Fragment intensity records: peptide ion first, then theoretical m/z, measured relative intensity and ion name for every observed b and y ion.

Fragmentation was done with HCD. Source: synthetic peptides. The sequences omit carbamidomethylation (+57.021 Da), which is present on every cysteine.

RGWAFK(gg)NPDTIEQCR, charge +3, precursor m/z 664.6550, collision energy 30
175.119 60 y(1)
214.130 10 b(2)
335.150 60 y(2)
400.209 70 b(3)
430.730 150 b(6)++
463.208 200 y(3)
471.246 260 b(4)
487.751 120 b(7)++
509.735 589 y(8)++
536.278 40 b(8)++
566.756 30 y(9)++
592.251 519 y(4)
593.791 90 b(9)++
618.315 519 b(5)
644.315 90 b(10)++
687.825 20 y(10)++
700.857 10 b(11)++
705.335 370 y(5)
761.359 10 y(11)++
806.383 659 y(6)
860.453 310 b(6)
921.409 290 y(7)
974.495 519 b(7)
1018.462 999 y(8)
1132.505 140 y(9)
1186.575 20 b(9)

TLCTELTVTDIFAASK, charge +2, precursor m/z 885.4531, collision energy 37
147.113 260 y(1)
215.139 949 b(2)
234.145 519 y(2)
305.182 549 y(3)
375.170 390 b(3)
376.219 739 y(4)
476.217 150 b(4)
523.287 999 y(5)
636.372 410 y(6)
751.398 290 y(7)
852.446 509 y(8)
951.515 470 y(9)
1052.562 839 y(10)
1165.646 360 y(11)
1294.689 190 y(12)
1395.737 130 y(13)

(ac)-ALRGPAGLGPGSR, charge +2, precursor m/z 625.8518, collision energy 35
175.119 340 y(1)
227.139 110 b(2)
262.151 40 y(2)
319.172 20 y(3)
333.190 10 b(7)++
383.240 460 b(3)
389.732 20 b(8)++
406.225 90 y(9)++
416.225 170 y(4)
418.243 40 b(9)++
434.735 60 y(10)++
440.262 120 b(4)
473.247 310 y(5)
512.786 90 y(11)++
537.314 10 b(5)
569.328 70 y(12)++
586.331 90 y(6)
608.352 220 b(6)
643.352 300 y(7)
665.373 250 b(7)
714.389 120 y(8)
778.457 280 b(8)
811.442 380 y(9)
835.478 519 b(9)
868.464 999 y(10)
989.553 80 b(11)
1076.585 90 b(12)

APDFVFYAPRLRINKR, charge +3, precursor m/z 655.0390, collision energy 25
169.097 154 b(2)
175.119 666 y(1)
284.124 231 b(3)
400.267 26 y(6)++
431.193 231 b(4)
526.844 77 y(8)++
530.261 205 b(5)
530.341 26 y(4)
562.362 179 y(9)++
643.894 436 y(10)++
677.329 26 b(6)
717.428 999 y(11)++
766.962 487 y(12)++
840.496 282 y(13)++
894.999 743 b(15)++
898.010 487 y(14)++
946.536 51 y(15)++

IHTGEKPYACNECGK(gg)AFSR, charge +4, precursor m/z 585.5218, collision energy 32
175.119 100 y(1)
251.150 659 b(2)
262.151 190 y(2)
352.198 80 b(3)
361.701 70 y(5)++
390.212 60 y(6)++
409.219 400 y(3)
470.227 80 y(7)++
480.257 999 y(4)
499.259 40 b(9)++
520.891 40 b(13)+++
538.262 70 b(5)
558.577 70 y(13)+++
579.274 60 b(10)++
636.296 90 b(11)++
663.297 30 y(16)+++
666.357 60 b(6)
671.785 30 y(10)++
693.312 20 b(17)+++
696.979 120 y(17)+++
700.817 130 b(12)++
707.304 60 y(11)++
722.394 160 y(5)
742.665 40 y(18)+++
779.416 400 y(6)
780.832 50 b(13)++
788.835 30 y(12)++
809.343 120 b(14)++
837.362 170 y(13)++
939.447 240 y(7)
1068.489 60 y(8)
1182.532 30 y(9)

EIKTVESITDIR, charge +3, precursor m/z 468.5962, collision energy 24
175.119 30 y(1)
252.642 90 y(4)++
288.203 500 y(2)
309.184 40 y(5)++
403.230 190 y(3)
504.278 999 y(4)
571.345 20 b(5)
581.327 50 y(10)++
617.362 120 y(5)
700.388 40 b(6)
704.394 200 y(6)
787.420 90 b(7)
833.436 20 y(7)

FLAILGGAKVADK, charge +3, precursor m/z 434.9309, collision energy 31
147.113 180 y(1)
261.160 350 b(2)
262.140 60 y(2)
332.197 90 b(3)
333.177 60 y(3)
344.703 50 y(7)++
373.214 280 y(8)++
429.756 999 y(9)++
432.245 100 y(4)
486.298 250 y(10)++
521.816 529 y(11)++
560.340 60 y(5)
578.358 130 y(12)++
631.377 40 y(6)
688.399 150 y(7)
745.420 869 y(8)
858.504 679 y(9)
971.588 30 y(10)

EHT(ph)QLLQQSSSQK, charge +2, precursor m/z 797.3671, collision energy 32
147.113 160 y(1)
267.109 999 b(2)
362.203 100 y(3)
448.123 80 b(3)
449.235 200 y(4)
536.267 400 y(5)
664.326 390 y(6)
732.846 80 y(12)++
792.385 549 y(7)
802.349 110 b(6)
905.469 729 y(8)
1018.553 509 y(9)
1146.611 330 y(10)

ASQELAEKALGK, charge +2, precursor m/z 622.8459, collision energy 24
147.113 460 y(1)
204.134 430 y(2)
287.135 110 b(3)
317.218 200 y(3)
388.255 160 y(4)
416.178 460 b(4)
516.350 260 y(5)
529.262 260 b(5)
543.811 659 y(10)++
587.327 569 y(11)++
600.299 210 b(6)
645.393 300 y(6)
716.430 999 y(7)
729.341 210 b(7)
829.514 649 y(8)
928.473 180 b(9)
958.557 549 y(9)
1041.557 420 b(10)
1086.615 120 y(10)
1098.579 210 b(11)

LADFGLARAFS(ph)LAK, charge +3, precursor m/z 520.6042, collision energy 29
147.113 709 y(1)
185.128 959 b(2)
218.150 450 y(2)
300.155 460 b(3)
504.245 120 b(5)
557.294 180 y(10)++
630.829 430 y(11)++
688.342 909 y(12)++
723.861 999 y(13)++

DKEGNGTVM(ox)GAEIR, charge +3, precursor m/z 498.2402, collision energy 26
175.119 70 y(1)
244.129 70 b(2)
273.156 10 y(5)++
288.203 170 y(2)
346.673 340 y(6)++
351.656 50 b(7)++
373.172 40 b(3)
396.208 180 y(7)++
401.190 20 b(8)++
417.246 150 y(3)
430.193 10 b(4)
446.731 10 y(8)++
474.708 20 b(9)++
488.283 110 y(4)
544.236 40 b(5)
545.304 999 y(5)
692.340 669 y(6)
702.305 170 b(7)
791.408 80 y(7)
801.374 100 b(8)

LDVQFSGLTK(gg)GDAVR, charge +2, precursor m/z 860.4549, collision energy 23
345.224 10 y(3)
456.245 20 b(4)
517.273 20 y(5)
603.314 20 b(5)
688.346 10 b(12)++
696.865 20 y(12)++
746.399 40 y(13)++
759.411 10 y(6)
803.913 10 y(14)++
860.458 999 y(7)
1030.564 40 y(9)
1117.596 60 y(10)
1203.637 10 b(10)
1264.664 40 y(11)